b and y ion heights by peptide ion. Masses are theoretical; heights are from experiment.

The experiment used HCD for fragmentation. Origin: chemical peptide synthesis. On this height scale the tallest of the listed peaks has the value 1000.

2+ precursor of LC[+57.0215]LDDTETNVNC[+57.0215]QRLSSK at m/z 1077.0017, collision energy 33
(1879.881, 140) y16,(1766.797, 260) y15,(1536.744, 320) y13,(1435.696, 410) y12,(1306.653, 650) y11,(1205.606, 460) y10,(1091.563, 280) y9,(1020.460, 200) y17(2+)
(992.494, 690) y8,(940.444, 230) y16(2+),(883.902, 190) y15(2+),(878.451, 220) y7,(826.389, 230) y14(2+),(768.875, 180) y13(2+),(590.362, 110) y5,(387.206, 100) b3
(321.177, 170) y3,(274.122, 1000) b2,(234.145, 120) y2

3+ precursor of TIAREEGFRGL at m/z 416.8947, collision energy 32
(807.400, 50) y7,(678.357, 30) y6,(574.315, 230) y10(2+),(549.314, 50) y5,(517.773, 1000) y9(2+),(482.254, 20) y8(2+),(215.139, 20) b2,(189.123, 10) y2
(132.102, 20) y1

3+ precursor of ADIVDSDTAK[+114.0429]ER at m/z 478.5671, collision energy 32
(1134.539, 190) y9,(1035.470, 1000) y8,(920.443, 580) y7,(833.411, 340) y6,(718.384, 560) y5,(716.310, 10) b7,(617.337, 590) y4,(567.773, 90) y9(2+)
(546.299, 540) y3,(518.239, 120) y8(2+),(460.725, 70) y7(2+),(417.209, 40) y6(2+),(399.224, 40) b4,(359.696, 60) y5(2+),(309.172, 40) y4(2+),(304.162, 250) y2
(300.155, 190) b3,(273.653, 20) y3(2+),(187.071, 310) b2,(175.119, 130) y1

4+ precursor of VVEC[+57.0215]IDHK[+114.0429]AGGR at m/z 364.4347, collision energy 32
(967.507, 50) y8,(854.423, 280) y7,(739.396, 240) y6,(628.794, 130) y10(2+),(602.337, 430) y5,(583.785, 10) b9(2+),(564.272, 250) y9(2+),(484.257, 160) y8(2+)
(427.715, 240) y7(2+),(370.202, 360) y6(2+),(360.199, 1000) y4,(328.187, 10) b3,(301.672, 20) y5(2+),(289.162, 480) y3,(232.140, 50) y2,(199.144, 130) b2
(175.119, 110) y1

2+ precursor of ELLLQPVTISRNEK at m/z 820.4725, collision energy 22
(1171.643, 190) y10,(1043.584, 1000) y9,(847.463, 40) y7,(755.951, 40) y13(2+),(699.409, 130) y12(2+),(642.867, 180) y11(2+),(633.331, 70) y5,(597.361, 180) b5
(586.325, 100) y10(2+),(522.296, 30) y9(2+),(469.302, 140) b4,(356.218, 240) b3,(243.134, 110) b2,(147.113, 20) y1

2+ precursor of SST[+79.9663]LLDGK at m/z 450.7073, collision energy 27
(813.375, 40) y7,(726.343, 200) y6,(545.329, 760) y5,(469.169, 30) b4,(432.245, 1000) y4,(407.191, 100) y7(2+),(356.085, 180) b3,(319.161, 380) y3
(273.168, 190) y5(2+),(204.134, 750) y2,(175.071, 480) b2,(147.113, 180) y1

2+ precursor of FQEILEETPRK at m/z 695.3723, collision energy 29
(1114.610, 930) y9,(985.568, 420) y8,(872.484, 1000) y7,(760.388, 280) b6,(759.400, 630) y6,(631.345, 420) b5,(630.357, 320) y5,(622.320, 110) b10(2+)
(621.838, 90) y10(2+),(518.261, 230) b4,(501.314, 320) y4,(405.177, 740) b3,(400.267, 90) y3,(276.134, 950) b2,(147.113, 250) y1

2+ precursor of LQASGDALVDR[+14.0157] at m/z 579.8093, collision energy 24
(917.469, 1000) y9,(846.432, 290) y8,(759.400, 130) y7,(756.389, 10) b8,(702.378, 40) y6,(643.305, 10) b7,(587.351, 60) y5,(572.267, 20) b6
(523.267, 100) y10(2+),(516.314, 40) y4,(459.238, 10) y9(2+),(403.230, 50) y3,(400.219, 40) b4,(313.187, 160) b3,(304.162, 30) y2,(242.150, 570) b2
(189.135, 30) y1

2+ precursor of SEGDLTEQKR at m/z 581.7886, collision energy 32
(1075.538, 20) y9,(946.495, 1000) y8,(889.474, 170) y7,(774.447, 400) y6,(661.363, 650) y5,(560.315, 250) y4,(538.273, 90) y9(2+),(502.214, 40) b5
(473.751, 350) y8(2+),(445.241, 50) y7(2+),(431.272, 150) y3,(389.130, 220) b4,(387.727, 120) y6(2+),(331.185, 40) y5(2+),(303.214, 80) y2,(274.103, 90) b3
(217.082, 460) b2,(175.119, 170) y1

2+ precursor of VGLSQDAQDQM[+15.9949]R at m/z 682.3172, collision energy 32
(1264.559, 70) y11,(1207.537, 40) y10,(1094.453, 630) y9,(1007.421, 360) y8,(914.421, 20) b9,(879.362, 1000) y7,(799.394, 30) b8,(764.336, 630) y6
(693.298, 480) y5,(671.336, 30) b7,(632.783, 70) y11(2+),(604.272, 60) y10(2+),(600.299, 80) b6,(565.240, 510) y4,(547.730, 200) y9(2+),(504.214, 90) y8(2+)
(485.272, 60) b5,(450.213, 360) y3,(357.213, 170) b4,(322.154, 160) y2,(270.181, 250) b3,(175.119, 170) y1,(157.097, 240) b2

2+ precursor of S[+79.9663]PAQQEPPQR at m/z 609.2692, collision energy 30
(953.480, 50) y8,(882.443, 1000) y7,(754.384, 310) y6,(721.255, 50) b6,(626.326, 220) y5,(525.770, 120) y9(2+),(497.283, 700) y4,(464.154, 50) b4
(441.725, 210) y7(2+),(400.230, 50) y3,(336.096, 110) b3,(265.058, 70) b2,(175.119, 70) y1

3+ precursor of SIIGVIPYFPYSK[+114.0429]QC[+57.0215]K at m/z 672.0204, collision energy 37
(1431.673, 230) y10,(1334.620, 60) y9,(1171.556, 240) y8,(1024.488, 1000) y7,(927.435, 170) y6,(764.372, 290) y5,(716.340, 70) y10(2+),(677.340, 170) y4
(586.282, 100) y8(2+),(583.381, 20) b6,(512.748, 200) y7(2+),(470.297, 50) b5,(464.221, 10) y6(2+),(435.202, 60) y3,(371.229, 70) b4,(314.207, 30) b3
(307.143, 90) y2,(201.123, 420) b2,(147.113, 60) y1

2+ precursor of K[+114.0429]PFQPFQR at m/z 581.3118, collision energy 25
(987.505, 90) b7,(919.478, 1000) y7,(822.426, 750) y6,(675.357, 330) y5,(615.325, 450) b4,(547.299, 920) y4,(487.266, 270) b3,(460.243, 140) y7(2+)
(340.198, 440) b2,(175.119, 320) y1